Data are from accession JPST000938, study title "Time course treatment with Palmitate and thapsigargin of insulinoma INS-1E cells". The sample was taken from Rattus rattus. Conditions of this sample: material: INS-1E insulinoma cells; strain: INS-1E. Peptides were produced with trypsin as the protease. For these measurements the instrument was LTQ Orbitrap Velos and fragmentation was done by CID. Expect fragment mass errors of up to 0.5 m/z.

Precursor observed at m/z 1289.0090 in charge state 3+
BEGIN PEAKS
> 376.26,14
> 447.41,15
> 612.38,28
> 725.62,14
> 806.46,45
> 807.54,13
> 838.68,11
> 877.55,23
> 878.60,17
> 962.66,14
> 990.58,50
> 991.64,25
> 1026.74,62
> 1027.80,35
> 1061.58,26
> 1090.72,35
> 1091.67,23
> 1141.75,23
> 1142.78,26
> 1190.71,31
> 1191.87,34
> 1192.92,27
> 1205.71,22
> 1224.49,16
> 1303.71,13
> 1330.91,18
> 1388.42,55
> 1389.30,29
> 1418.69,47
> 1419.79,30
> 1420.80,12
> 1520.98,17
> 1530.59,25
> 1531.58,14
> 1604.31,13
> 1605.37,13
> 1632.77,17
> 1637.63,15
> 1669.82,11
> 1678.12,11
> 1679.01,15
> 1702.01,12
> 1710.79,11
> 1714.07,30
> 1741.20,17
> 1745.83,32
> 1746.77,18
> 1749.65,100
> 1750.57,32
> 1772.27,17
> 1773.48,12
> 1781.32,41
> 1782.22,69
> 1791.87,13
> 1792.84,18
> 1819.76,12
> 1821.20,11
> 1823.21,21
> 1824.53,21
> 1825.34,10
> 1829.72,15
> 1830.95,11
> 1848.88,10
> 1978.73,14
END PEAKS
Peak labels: 1090.72 is y9; 1205.71 is y10 +D; 1224.49 is y18 2+; 1530.59 is y24 2+; 1745.83 is y28 2+; 376.26 is b1 +(+304.21)-A; 447.41 is b2 +A; 806.46 is b5 +FDD(-18.01); 877.55 is b6 +A; 990.58 is b7 +I; 1061.58 is b8 +A; 1190.71 is b9 +E; 1303.71 is b10 +L; 1418.69 is b11 +D; 1632.77 is b13 +TL; 1848.88 is b15 +SE; 1330.91 is b19 2+; 1388.42 is b20 2+ +D; 807.54 is b5 isotope; 991.64 is b7 isotope; 1091.67 is y9 isotope; 1419.79 is b11 isotope
Best hit: (+304.21)-AAFDD(-18.01)AIAELDTLSEESYK(+304.21)DSTLIM(+15.99)QLLR - low; alternatively (+304.21)-AAFD(-18.01)DAIAELDTLSEESYK(+304.21)DSTLIM(+15.99)QLLR - low
Too few site-determining ions to place the modification firmly.